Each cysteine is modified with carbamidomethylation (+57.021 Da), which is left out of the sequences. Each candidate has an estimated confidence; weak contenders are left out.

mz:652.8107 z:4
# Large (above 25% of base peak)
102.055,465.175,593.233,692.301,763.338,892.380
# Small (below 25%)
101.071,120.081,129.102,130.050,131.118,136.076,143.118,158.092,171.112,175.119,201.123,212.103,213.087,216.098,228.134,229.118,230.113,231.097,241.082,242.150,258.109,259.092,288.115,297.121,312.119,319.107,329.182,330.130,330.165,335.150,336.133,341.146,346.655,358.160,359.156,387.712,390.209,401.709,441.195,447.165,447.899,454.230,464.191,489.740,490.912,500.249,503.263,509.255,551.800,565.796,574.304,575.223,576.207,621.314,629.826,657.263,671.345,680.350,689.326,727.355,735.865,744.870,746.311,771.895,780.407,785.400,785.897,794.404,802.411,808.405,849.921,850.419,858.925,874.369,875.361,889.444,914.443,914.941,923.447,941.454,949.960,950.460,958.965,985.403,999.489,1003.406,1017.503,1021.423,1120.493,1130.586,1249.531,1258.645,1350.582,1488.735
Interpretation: KKMDADLSQLQTEVEEAVQ[Deamidated]ECR (75%)
Peak annotations:
593.23	y_4
692.30	y_5
763.34	y_6
102.06	imm(E)
892.38	y_7
744.87	b_13++
1021.42	y_8
794.40	b_14++
576.21	y_4-NH3
858.93	b_15++
923.45	b_16++
575.22	y_4-H2O
175.12	y_1
735.87	b_13-H2O++
958.97	b_17++
1120.49	y_9
231.10	internal TE
802.41	b_7
101.07	imm(Q)
229.12	internal DL
1017.50	b_9
629.83	b_11++
259.09	internal EE
1130.59	b_10
288.12	y_4-H2O++
216.10	internal SQ
689.33	b_6
241.08	internal EE-H2O
509.26	b_9++
346.66	y_5++
201.12	internal LS
671.35	b_12-H2O++
464.19	y_3
680.35	b_12++
565.80	b_10++
785.90	b_14-NH3++
143.12	internal AV-CO
242.15	internal QL
914.94	b_16-NH3++
129.10	b_2++
1258.65	b_11
574.30	b_5
950.46	b_17-NH3++
889.44	b_8
850.42	b_15-NH3++
335.15	y_2
297.12	y_4++
914.44	b_16-H2O++
213.09	internal TE-H2O
874.37	y_7-H2O
358.16	internal EVE
849.92	b_15-H2O++
1350.58	y_11
330.13	internal EEA
1003.41	y_8-H2O
330.17	internal TEV
329.18	internal LSQ
949.96	b_17-H2O++
447.17	y_3-NH3
500.25	b_9-H2O++
212.10	internal QT-H2O
171.11	internal AV
875.36	y_7-NH3
1488.74	b_13
158.09	y_1-NH3
621.31	b_11-NH3++
1249.53	y_10
230.11	internal QT
503.26	b_4
999.49	b_9-H2O
746.31	y_6-NH3
341.15	internal QTE-H2O
359.16	internal QTE
401.71	b_7++
312.12	internal EEA-H2O

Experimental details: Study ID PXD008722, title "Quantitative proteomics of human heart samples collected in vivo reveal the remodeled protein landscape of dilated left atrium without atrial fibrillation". Sample from Homo sapiens. For digestion, trypsin was used. Tandem mass spectra were obtained on Q Exactive by means of HCD fragmentation.